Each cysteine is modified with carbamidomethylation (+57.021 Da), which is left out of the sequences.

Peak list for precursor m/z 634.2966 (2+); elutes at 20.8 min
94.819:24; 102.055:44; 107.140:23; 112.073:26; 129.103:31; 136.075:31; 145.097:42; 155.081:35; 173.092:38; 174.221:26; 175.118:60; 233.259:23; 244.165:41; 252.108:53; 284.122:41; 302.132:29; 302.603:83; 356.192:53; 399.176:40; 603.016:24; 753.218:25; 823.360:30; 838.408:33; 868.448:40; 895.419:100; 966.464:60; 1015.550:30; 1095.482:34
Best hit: ATEAGYNSELGR
Estimated confidence: 90%
Molecular formula: C52H82N16O21 | Precursor mass error: -4.3 ppm | Share of listed intensity explained: 46% | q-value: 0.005 | Source protein: Non-repetitive nucleoporin (ASPBRDRAFT_29283, A0A1L9UL06) | Protein's organism: Aspergillus brasiliensis | Neutral mass: 1266.579 Da | Order not fixed by the main ion series: A1-T2, Y6-G11
Ions assigned:
m/z 102.055: Imm-E
m/z 136.075: Imm-Y
m/z 145.097: a(2)
m/z 155.081: b(2)-H2O
m/z 173.092: b(2)
m/z 175.118: y(1)
m/z 284.122: b(3)-H2O
m/z 302.132: b(3)
m/z 838.408: y(7)
m/z 895.419: y(8)
m/z 966.464: y(9)

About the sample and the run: Organism(s): Aspergillus brasiliensis CBS 101740. Shotgun proteomics compared Aspergillus brasiliensis conidia exposed to a high-fluence pulsed-light treatment (xenon lamp) with untreated conidia, to assess molecular alterations such as oxidative damage. Four biological replicates per condition, label-free. Sample conditions: strain: CBS 101740; material: conidia; treatment: untreated control; dose: 0 J/cm2. Digest: trypsin. The experiment used Q Exactive HF as its mass spectrometer.